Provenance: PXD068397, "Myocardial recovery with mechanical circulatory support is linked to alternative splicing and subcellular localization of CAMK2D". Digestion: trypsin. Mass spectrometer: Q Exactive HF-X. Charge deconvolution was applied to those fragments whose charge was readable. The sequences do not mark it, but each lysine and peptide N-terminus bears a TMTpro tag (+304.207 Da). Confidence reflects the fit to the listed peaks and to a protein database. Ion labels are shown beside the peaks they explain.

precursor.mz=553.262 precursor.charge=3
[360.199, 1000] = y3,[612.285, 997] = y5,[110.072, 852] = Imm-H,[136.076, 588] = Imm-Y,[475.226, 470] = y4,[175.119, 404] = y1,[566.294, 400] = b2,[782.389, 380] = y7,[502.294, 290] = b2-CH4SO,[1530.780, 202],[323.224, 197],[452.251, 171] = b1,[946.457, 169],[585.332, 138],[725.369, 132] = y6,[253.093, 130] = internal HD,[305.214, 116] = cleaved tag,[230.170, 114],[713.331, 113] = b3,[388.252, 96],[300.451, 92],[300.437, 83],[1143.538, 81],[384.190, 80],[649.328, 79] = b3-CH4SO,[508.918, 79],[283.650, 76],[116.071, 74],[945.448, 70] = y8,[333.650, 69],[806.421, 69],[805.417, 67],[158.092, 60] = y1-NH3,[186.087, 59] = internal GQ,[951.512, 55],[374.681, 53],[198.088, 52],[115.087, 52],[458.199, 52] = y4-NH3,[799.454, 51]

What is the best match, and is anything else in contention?
M(ox)NM(ox)YGLHDGQR, probability 99%